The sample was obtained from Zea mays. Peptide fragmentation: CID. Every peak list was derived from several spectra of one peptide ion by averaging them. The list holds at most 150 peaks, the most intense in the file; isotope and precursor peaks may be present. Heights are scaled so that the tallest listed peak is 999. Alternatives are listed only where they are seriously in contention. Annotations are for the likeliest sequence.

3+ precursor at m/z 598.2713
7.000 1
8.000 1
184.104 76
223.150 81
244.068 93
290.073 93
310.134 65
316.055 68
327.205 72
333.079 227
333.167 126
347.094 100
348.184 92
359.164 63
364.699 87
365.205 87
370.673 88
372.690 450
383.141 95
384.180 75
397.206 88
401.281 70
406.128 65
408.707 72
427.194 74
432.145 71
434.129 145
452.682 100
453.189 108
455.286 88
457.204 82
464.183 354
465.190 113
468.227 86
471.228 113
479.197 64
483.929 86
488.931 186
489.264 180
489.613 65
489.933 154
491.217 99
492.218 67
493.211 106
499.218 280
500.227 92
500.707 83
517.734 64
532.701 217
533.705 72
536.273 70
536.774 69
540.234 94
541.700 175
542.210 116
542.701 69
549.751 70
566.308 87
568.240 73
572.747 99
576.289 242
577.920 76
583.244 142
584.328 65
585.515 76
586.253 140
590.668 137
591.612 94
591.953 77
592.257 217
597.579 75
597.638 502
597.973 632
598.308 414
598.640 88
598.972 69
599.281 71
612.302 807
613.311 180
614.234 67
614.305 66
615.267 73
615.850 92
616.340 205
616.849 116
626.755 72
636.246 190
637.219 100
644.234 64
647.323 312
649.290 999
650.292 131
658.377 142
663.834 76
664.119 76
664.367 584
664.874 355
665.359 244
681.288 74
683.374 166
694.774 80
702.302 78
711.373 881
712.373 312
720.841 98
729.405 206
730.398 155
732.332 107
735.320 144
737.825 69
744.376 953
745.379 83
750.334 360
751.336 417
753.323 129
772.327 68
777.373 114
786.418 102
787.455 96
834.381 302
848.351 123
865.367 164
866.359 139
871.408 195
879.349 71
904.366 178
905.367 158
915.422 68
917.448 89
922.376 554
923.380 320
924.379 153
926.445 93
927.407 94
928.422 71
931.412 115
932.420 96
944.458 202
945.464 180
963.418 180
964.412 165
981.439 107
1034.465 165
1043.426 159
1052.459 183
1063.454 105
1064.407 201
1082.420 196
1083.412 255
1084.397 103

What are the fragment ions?
333.167 y3 +EGK, 493.211 y4 +C[Carbamidomethyl], 592.257 y5 +V, 649.290 y6 +G, 750.334 y7 +T, 865.367 y8 +D, 922.376 y9 +G, 1082.420 y10 +C[Carbamidomethyl], 541.700 y10++, 499.218 b4, 612.302 b5 +L, 711.373 b6 +V, 871.408 b7 +C[Carbamidomethyl], 928.422 b8 +G, 1043.426 b9 +D, 572.747 b10++ +T, 732.332 y7-H2O, 848.351 y8-NH3, 904.366 y9-H2O, 452.682 y9-H2O++, 453.189 y9-NH3++, 1064.407 y10-H2O, 532.701 y10-H2O++, 427.194 b7-H2O++, 471.228 a4, 683.374 a6, 333.079 C[Carbamidomethyl]GD internal, 347.094 C[Carbamidomethyl]EG internal, 432.145 VC[Carbamidomethyl]GD internal, 434.129 C[Carbamidomethyl]GDT internal, 500.227 b4 isotope, 542.210 y10++ isotope, 613.311 b5 isotope, 614.305 b5 2nd isotope, 650.292 y6 isotope, 712.373 b6 isotope, 866.359 y8 isotope, 905.367 y9-H2O isotope, 923.380 y9 isotope, 924.379 y9 2nd isotope, 1083.412 y10 isotope, 1084.397 y10 2nd isotope

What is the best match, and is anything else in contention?
FHDVLVC[Carbamidomethyl]GDTGVC[Carbamidomethyl]EGK
Reliability: 99%

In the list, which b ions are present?
b4, b5, b6, b7, b8, b9 and b10.

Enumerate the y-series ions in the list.
y3, y4, y5, y6, y7, y8, y9 and y10.